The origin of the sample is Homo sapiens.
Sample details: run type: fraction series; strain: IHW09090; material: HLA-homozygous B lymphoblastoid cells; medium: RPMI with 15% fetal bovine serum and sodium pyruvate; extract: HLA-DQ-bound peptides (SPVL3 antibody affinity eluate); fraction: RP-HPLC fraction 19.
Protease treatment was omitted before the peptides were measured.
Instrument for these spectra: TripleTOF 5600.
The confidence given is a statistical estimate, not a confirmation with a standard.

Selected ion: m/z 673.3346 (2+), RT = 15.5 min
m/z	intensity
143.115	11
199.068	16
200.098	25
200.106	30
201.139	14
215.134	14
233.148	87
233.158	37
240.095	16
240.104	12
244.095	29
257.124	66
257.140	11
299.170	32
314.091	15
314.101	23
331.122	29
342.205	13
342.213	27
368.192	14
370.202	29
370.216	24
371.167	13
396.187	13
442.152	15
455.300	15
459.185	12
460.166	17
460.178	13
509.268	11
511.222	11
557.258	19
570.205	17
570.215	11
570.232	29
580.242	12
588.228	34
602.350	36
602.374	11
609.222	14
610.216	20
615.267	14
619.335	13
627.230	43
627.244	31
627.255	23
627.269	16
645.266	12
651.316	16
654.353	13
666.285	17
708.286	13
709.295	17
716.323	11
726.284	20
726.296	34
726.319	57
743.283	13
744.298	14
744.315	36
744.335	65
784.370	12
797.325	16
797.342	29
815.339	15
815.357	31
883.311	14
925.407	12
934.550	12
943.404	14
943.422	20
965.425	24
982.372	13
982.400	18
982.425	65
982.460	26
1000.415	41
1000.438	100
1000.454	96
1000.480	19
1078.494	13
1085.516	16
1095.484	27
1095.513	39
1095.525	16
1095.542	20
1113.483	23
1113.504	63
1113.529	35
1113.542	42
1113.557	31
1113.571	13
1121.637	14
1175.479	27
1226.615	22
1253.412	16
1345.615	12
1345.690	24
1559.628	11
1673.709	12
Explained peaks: [(233.148, "y2 +IT"), (602.350, "y6"), (460.166, "b4"), (588.228, "b5 +Q"), (744.315, "b7 +GV"), (815.357, "b8 +A"), (943.404, "b9 +Q"), (1000.438, "b10 +G"), (1113.529, "b11 +I"), (1226.615, "b12 +I"), (199.068, "b2-H2O"), (314.101, "b3-H2O"), (442.152, "b4-H2O"), (570.215, "b5-H2O"), (627.230, "b6-H2O"), (726.296, "b7-H2O"), (797.342, "b8-H2O"), (925.407, "b9-H2O"), (982.425, "b10-H2O"), (1095.513, "b11-H2O"), (716.323, "a7"), (1085.516, "a11"), (257.124, "int(AQG)"), (299.170, "int(VAQ)"), (459.185, "int(SDQQ)")]
Best hit: ESDQQGVAQGIIT
ID confidence: 99%
Mods: none | Theoretical neutral mass: 1344.6521 Da | Error: +1.9 ppm | Intensity explained: 34% | Bonds covered: 8 of 12 | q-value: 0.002 | Protein's organism: Homo sapiens | Observed mass: 1344.655 Da | Stretches of unproven order: E1-Q4, G6-V7